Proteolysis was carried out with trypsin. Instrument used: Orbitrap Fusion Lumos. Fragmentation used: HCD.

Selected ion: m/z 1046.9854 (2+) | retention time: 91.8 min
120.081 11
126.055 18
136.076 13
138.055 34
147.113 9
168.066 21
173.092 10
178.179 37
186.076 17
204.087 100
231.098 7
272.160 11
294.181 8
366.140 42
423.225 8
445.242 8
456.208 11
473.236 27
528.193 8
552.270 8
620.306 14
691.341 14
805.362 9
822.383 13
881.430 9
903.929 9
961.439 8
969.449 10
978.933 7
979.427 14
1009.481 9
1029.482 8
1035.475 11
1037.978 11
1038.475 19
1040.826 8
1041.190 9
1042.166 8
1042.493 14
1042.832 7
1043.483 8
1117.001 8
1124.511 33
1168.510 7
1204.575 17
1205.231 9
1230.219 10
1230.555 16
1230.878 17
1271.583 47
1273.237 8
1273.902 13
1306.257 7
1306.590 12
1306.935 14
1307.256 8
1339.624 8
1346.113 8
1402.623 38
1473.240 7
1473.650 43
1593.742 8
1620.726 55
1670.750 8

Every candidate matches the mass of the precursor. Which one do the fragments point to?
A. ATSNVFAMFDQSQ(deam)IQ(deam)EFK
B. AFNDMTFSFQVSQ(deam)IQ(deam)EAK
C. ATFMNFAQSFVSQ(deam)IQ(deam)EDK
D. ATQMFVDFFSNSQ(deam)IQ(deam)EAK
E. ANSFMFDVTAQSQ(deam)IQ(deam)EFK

(A)
Count the b and y ions that match: 18 for A, 1 for B, 3 for C, 2 for D and 7 for E.

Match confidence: highly likely, 90%
Fragment matches: 120.081 [immonium F]; 147.113 [y1]; 173.092 [b2]; 294.181 [y2]; 423.225 [y3]; 445.242 [a5]; 456.208 [b5-NH3]; 473.236 [b5]; 552.270 [y4]; 620.306 [b6]; 691.341 [b7]; 805.362 [b8-NH3]; 822.383 [b8]; 881.430 [y7]; 969.449 [b9]; 1009.481 [y8]; 1037.978 [p-H2O(2+)]; 1038.475 [p-NH3(2+)]; 1124.511 [y9]; 1271.583 [y10]; 1402.623 [y11]; 1473.650 [y12]; 1620.726 [y13]; 1670.750 [b15]